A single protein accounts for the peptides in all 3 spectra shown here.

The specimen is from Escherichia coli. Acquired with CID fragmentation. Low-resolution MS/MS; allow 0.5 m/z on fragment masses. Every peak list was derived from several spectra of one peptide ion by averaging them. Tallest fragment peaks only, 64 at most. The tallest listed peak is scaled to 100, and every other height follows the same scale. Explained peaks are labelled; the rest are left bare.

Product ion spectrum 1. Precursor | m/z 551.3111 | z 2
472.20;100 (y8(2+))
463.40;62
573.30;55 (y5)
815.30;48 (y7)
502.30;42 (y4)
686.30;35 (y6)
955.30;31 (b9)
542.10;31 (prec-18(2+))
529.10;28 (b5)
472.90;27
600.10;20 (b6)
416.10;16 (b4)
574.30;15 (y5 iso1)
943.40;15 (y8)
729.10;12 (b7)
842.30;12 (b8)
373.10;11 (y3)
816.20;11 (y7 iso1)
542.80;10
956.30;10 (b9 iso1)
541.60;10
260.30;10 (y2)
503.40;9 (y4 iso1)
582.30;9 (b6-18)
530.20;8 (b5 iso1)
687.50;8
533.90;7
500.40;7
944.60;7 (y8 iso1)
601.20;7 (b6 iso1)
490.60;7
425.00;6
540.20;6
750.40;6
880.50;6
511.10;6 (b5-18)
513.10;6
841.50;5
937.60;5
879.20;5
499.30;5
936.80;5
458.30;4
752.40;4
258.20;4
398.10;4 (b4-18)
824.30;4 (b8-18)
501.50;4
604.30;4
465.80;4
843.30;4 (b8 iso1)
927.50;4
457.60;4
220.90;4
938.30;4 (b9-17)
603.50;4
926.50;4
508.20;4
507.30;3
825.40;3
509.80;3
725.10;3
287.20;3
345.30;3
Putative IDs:
1) SAQELAEILK (high, 99%)

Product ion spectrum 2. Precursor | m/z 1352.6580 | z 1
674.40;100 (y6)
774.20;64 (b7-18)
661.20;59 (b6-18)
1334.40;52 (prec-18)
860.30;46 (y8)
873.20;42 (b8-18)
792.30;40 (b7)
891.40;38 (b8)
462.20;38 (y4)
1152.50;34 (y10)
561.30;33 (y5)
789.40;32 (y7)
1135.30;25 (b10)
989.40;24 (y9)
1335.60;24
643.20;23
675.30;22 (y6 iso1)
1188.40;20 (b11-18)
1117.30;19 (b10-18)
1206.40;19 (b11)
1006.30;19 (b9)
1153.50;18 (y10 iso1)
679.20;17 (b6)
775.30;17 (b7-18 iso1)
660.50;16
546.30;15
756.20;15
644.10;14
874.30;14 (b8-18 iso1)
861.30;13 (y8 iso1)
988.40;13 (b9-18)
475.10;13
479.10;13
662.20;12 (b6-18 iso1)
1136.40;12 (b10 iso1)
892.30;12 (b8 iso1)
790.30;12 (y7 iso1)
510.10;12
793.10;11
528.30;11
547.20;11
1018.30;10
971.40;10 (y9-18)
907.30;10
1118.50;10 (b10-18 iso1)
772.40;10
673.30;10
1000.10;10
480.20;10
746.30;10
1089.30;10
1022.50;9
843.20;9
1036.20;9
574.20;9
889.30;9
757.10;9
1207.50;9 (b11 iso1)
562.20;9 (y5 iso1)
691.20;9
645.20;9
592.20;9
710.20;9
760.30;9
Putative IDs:
1) SLYEADLVDEAK (high, 99%)

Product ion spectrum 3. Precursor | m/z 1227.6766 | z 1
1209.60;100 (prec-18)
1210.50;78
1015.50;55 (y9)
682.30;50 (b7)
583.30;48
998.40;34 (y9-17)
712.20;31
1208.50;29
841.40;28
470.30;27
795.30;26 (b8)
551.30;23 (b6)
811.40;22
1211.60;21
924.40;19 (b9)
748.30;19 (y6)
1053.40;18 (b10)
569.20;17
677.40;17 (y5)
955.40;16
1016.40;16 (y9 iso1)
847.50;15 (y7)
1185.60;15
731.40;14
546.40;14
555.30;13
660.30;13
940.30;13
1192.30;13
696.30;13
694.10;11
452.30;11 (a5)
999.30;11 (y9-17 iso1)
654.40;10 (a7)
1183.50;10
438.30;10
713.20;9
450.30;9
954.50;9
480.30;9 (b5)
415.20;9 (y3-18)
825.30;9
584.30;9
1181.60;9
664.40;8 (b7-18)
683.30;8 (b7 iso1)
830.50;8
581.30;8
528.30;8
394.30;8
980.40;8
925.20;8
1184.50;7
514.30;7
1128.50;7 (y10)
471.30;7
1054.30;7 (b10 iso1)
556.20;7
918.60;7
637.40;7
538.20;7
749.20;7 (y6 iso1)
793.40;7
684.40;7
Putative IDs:
1) VLPAVAMLEER (high, 99%)

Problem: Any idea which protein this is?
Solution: Phosphoglycerate kinase (pgk, P0A799).

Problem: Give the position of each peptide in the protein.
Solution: SLYEADLVDEAK (232-243), SAQELAEILK (290-299), VLPAVAMLEER (374-384).

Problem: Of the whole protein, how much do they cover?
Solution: 33 of 387 residues covered (9%).